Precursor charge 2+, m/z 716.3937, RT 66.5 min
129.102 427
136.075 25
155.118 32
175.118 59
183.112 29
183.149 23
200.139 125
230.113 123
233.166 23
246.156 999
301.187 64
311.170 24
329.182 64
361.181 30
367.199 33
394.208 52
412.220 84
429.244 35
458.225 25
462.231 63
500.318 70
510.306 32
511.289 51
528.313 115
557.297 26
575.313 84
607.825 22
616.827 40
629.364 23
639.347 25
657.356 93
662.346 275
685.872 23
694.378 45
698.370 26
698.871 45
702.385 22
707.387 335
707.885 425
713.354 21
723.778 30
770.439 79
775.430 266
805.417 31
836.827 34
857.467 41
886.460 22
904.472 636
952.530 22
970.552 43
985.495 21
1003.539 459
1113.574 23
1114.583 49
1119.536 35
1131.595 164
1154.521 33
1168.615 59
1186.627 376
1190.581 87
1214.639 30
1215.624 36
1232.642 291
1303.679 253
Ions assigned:
175.118: y1
246.156: y2
361.181: y3
462.231: y4
575.313: y5
662.346: y6
775.430: y7
904.472: y8
1003.539: y9
1131.595: y10
1232.642: y11
616.827: y11^2
1303.679: y12
200.139: b2
301.187: b3
429.244: b4
528.313: b5
657.356: b6
329.182: b6^2
770.439: b7
857.467: b8
970.552: b9
1186.627: b11
557.297: y5-H2O
886.460: y8-H2O
1214.639: y11-H2O
1215.624: y11-NH3
607.825: y11-H2O^2
183.112: b2-NH3
412.220: b4-NH3
510.306: b5-H2O
511.289: b5-NH3
639.347: b6-H2O
1168.615: b11-H2O
500.318: a5
629.364: a6
707.387: precursor-H2O^2
707.885: precursor-NH3^2
230.113: int TQ
458.225: int TQVE
Hits:
1. KATQVELSLTDAR	very strong
PTMs: none
Formula: C60H106N18O22
Calculated mass: 1430.7729 Da
Precursor mass error: -0.0 ppm
Matched intensity: 84%
Species: [Clostridium] asparagiforme
Order taken from the database: none

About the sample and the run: Study of urolithin metabolism by gut Enterocloster species. Cultures of E. asparagiformis, E. citroniae and E. pacaense were treated with urolithin M6 or DMSO vehicle, and untargeted proteomics was used to find proteins induced by the urolithin, leading to a 10-hydroxy urolithin dehydroxylase operon (uxd). Conditions of this sample: material: cell lysate; treatment: vehicle (DMSO); time: 4 h. Digestion protease: trypsin. MS/MS acquired on Orbitrap Fusion.